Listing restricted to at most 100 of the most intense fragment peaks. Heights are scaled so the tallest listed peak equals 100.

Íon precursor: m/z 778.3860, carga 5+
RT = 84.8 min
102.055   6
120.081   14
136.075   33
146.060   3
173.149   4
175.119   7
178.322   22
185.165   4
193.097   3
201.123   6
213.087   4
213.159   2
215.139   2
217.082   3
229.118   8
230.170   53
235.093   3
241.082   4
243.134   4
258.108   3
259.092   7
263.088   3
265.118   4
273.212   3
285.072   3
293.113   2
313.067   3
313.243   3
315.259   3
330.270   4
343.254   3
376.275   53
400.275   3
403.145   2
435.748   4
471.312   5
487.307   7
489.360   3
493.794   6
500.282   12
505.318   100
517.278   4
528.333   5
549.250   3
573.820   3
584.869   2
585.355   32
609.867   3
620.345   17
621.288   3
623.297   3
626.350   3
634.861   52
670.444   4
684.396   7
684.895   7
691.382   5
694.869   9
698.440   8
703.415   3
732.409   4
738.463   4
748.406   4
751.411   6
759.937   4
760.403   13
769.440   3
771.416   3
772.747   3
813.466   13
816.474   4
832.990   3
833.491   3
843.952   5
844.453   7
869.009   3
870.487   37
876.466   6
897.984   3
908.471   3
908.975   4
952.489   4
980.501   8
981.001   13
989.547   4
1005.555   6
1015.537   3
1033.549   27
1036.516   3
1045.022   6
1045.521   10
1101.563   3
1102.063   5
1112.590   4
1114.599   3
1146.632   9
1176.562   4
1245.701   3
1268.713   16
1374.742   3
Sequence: [+229.1629]-IGAGGIDGYLVEYC[+45.9877]LEGSEEW[+3.9949]VPANK[+229.1629]EPVER
Confidence in the match: highly likely
Next best: none close
Molecular formula: C166[13C]8H269N39[15N]2O55S2
Bonds covered: 22 of 30
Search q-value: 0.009
Protein's organism: Mus musculus
Assigned peaks:
ion	m/z
imm(E)	102.055
imm(Y)	136.075
y1	175.119
cleaved tag	230.170
a1	315.259
b1	343.254
b2	400.275
int EGSE	403.145
b3	471.312
y6 2+	493.794
y4	500.282
b4	528.333
b5	585.355
y9-NH3 2+	626.350
y9 2+	634.861
a6	670.444
y10 2+	684.396
y10 2+ 13C	684.895
b6	698.440
int PANK[+229.1629]E	769.440
b7	813.466
y12 2+	843.952
y12 2+ 13C	844.453
b8	870.487
y13 2+	908.471
y13 2+ 13C	908.975
y15 2+	980.501
y15 2+ 13C	981.001
a9	1005.555
b9-H2O	1015.537
b9	1033.549
y16-NH3 2+	1036.516
y16 2+	1045.022
y16 2+ 13C	1045.521
y17 2+	1101.563
y17 2+ 13C	1102.063
b10	1146.632
b11	1245.701
y9	1268.713
b12	1374.742

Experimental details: The sample was obtained from Mus musculus. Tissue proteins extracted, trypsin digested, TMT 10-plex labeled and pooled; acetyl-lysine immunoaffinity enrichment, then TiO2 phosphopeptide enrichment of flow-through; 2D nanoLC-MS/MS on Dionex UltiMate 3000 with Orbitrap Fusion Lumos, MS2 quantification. Sample details: strain: C57BL/6J; material: quadriceps muscle; extract: TiO2 phosphopeptide enrichment (acetyl-lysine flow-through); sex: female; mixed groups: young, aged, aged + Corylin, pooled reference. Enzyme: trypsin. MS/MS acquired on Orbitrap Fusion Lumos.